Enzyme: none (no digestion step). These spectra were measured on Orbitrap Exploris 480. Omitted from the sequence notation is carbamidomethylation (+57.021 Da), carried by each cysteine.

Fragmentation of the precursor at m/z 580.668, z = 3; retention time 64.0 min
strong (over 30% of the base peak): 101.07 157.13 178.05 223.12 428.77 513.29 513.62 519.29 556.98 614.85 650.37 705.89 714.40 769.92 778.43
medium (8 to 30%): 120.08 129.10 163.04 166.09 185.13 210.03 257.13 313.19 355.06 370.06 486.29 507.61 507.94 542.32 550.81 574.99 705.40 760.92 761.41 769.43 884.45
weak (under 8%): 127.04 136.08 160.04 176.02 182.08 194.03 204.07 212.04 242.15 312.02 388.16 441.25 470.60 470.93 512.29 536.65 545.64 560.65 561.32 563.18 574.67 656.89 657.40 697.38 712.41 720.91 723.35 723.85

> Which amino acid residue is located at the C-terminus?
Aspartate, symbol D.

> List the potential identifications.
ALQQAKEDLARLLRD, 0.99

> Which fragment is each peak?
- 428.77: y7++
- 486.29: y8++
- 550.81: y9++
- 614.85: y10++
- 650.37: y11++
- 714.40: y12++
- 778.43: y13++
- 519.29: y13+++
- 556.98: y14+++
- 185.13: b2
- 313.19: b3
- 441.25: b4
- 512.29: b5
- 884.45: b8
- 705.40: y12-H2O++
- 705.89: y12-NH3++
- 769.92: y13-NH3++
- 157.13: a2
- 574.67: p-H2O+++
- 574.99: p-NH3+++
- 242.15: int(LQ)
- 257.13: int(QQ)
- 101.07: imm. Q